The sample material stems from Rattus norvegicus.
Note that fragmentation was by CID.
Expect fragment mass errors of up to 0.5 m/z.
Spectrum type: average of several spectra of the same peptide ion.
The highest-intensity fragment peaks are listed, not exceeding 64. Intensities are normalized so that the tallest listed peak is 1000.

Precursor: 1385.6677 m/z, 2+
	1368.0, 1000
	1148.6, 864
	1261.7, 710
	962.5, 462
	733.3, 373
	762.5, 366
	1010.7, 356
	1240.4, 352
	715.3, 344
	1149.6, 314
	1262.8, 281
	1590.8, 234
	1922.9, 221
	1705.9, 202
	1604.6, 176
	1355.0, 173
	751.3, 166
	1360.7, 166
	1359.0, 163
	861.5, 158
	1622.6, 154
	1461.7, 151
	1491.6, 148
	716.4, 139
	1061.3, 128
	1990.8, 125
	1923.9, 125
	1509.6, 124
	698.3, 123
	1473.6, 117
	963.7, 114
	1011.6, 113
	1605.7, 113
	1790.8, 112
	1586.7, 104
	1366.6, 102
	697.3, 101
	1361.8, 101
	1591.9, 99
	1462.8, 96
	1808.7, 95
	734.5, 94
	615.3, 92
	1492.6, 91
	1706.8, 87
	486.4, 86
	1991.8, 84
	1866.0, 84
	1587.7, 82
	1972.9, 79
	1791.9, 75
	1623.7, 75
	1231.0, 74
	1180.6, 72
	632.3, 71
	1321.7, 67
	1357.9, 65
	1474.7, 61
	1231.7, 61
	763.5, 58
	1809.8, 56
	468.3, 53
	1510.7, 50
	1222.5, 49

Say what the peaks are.
1148.6,y(9)
1261.7,y(10)
962.5,y(8)
733.3,b(7)-H2O
762.5,y(6)
1010.7,y(17)++
1240.4,y(22)++
1149.6,y(9) 13C
1262.8,y(10) 13C
1590.8,y(13)
1922.9,y(16)
1705.9,y(14)
751.3,b(7)
1360.7,y(11)
861.5,y(7)
1622.6,b(15)
1461.7,y(12)
1491.6,b(14)-H2O
1061.3,y(18)++
1923.9,y(16) 13C
1509.6,b(14)
1790.8,b(16)-H2O
1361.8,y(11) 13C
1591.9,y(13) 13C
1462.8,y(12) 13C
1808.7,b(16)
615.3,y(5)
1706.8,y(14) 13C
486.4,y(4)
1866.0,y(15)
1623.7,b(15) 13C
1231.0,y(22)-H2O++
1180.6,b(11)
632.3,b(6)-H2O
763.5,y(6) 13C
1809.8,b(16) 13C
468.3,y(4)-H2O
1510.7,b(14) 13C

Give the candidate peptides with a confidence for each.
YQGSLTTPGC[Carbamidomethyl]DETVIWTVFEEPIK, secure

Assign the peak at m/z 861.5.
What appears at m/z 861.5 is y(7), namely the last 7 residues (VFEEPIK), charge 1+.

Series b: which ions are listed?
b7, b11, b14, b15 and b16.